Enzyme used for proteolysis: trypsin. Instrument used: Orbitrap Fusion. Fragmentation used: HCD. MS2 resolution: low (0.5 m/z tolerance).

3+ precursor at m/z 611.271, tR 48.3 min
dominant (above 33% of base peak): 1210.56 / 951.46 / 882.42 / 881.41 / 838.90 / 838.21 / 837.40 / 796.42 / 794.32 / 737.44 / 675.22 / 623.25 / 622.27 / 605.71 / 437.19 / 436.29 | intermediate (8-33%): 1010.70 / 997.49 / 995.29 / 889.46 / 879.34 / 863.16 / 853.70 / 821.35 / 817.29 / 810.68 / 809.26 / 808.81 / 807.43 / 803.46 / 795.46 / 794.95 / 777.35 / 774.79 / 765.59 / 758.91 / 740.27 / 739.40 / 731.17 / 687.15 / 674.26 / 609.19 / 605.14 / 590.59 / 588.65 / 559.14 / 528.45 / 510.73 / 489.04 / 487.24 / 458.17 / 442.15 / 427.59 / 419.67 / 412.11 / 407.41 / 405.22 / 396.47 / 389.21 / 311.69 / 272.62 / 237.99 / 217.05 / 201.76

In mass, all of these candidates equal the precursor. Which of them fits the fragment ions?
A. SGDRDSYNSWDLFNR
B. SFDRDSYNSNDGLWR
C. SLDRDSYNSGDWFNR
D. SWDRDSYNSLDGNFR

C
Totals of matched b and y ions: 1 for A, 2 for B, 14 for C and 3 for D.

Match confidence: secure
Peak assignments:
  311.69 y4 2+
  436.29 y3
  510.73 b9-H2O 2+
  622.27 y4
  674.26 b6
  737.44 y5
  758.91 y12 2+
  777.35 y6-NH3
  794.32 y6
  837.40 b7
  881.41 y7
  882.42 y7 13C
  951.46 b8
  1210.56 b11